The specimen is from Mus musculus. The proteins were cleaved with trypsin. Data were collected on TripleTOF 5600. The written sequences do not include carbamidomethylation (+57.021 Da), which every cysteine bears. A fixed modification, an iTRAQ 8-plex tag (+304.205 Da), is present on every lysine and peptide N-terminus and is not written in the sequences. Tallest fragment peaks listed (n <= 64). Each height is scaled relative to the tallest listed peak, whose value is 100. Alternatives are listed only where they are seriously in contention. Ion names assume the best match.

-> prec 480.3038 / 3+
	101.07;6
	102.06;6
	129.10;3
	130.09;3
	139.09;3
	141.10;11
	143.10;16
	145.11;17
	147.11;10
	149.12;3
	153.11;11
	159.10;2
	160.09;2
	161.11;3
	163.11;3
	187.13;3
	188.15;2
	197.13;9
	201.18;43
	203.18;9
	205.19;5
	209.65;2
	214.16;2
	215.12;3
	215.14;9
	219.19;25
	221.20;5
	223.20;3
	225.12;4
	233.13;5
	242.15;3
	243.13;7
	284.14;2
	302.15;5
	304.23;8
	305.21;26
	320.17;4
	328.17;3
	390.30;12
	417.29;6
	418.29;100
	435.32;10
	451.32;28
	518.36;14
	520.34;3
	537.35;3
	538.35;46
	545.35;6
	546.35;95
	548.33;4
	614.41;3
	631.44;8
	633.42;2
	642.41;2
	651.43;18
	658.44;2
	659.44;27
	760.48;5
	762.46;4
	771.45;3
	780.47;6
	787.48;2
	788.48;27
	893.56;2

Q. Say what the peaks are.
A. 451.32 y1 | 538.35 y2 | 651.43 y3 | 780.47 y4 | 893.56 y5 | 418.29 b1 | 546.35 b2 | 659.44 b3 | 788.48 b4 | 520.34 y2-18 | 633.42 y3-18 | 762.46 y4-18 | 642.41 b3-17 | 771.45 b4-17 | 390.30 a1 | 518.36 a2 | 631.44 a3 | 760.48 a4 | 214.16 int(QL-28) | 215.14 int(LE-28) | 225.12 int(LE-18) | 242.15 int(QL) | 243.13 int(LE) | 102.06 imm(E) | 305.21 intact tag

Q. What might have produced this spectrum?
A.
  LQLELSK [0.99]

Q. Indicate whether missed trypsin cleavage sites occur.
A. Missed cleavages: none.

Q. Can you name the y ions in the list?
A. y1, y2, y3, y4 and y5.

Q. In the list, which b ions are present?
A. b1, b2, b3 and b4.